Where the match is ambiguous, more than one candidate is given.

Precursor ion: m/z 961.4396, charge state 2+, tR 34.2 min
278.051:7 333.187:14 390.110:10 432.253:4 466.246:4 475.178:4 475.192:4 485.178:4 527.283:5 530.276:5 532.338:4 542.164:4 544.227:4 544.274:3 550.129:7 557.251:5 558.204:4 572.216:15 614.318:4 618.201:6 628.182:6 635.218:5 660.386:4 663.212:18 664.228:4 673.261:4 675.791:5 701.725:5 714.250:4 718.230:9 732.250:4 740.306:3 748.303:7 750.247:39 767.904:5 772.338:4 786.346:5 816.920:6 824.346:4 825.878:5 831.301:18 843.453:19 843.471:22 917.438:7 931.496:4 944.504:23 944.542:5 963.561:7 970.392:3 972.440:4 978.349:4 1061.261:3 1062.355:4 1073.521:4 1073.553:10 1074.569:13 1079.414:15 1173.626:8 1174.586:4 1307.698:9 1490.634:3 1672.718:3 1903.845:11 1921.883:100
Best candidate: DC[Carbamidomethyl]GGC[Carbamidomethyl]LSVETPSQVVTGR
Certainty: very strong
PTMs: carbamidomethylation on C2 and carbamidomethylation on C5 | Formula: C76H128N24O30S2 | Monoisotopic mass: 1920.8670 Da | Share of listed intensity explained: 34% | Bond coverage: 9 of 17 | Protein match: M28 Zn-Peptidase (CCNA_00933, A0A0H3C4Z2) | Protein positions: 93-110 | Organism: Caulobacter vibrioides | Neutral mass: 1920.865 Da | Order not shown by the fragments: D1-G4, P11-V14, T16-R18
Peak identities: 333.187 y3 | 390.110 b4 | 432.253 y4 | 550.129 b5 | 663.212 b6 | 732.250 b7-H2O | 750.247 b7 | 831.301 b8-H2O | 843.471 y8 | 944.504 y9 | 978.349 b9 | 1073.553 y10 | 1079.414 b10 | 1490.634 b14 | 1672.718 b16-H2O

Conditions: The sample analysed here came from Caulobacter vibrioides NA1000. Conditions of this sample: strain: NA1000; medium: PYE. The proteins underwent trypsin digestion. Mass spectrometer: timsTOF Pro.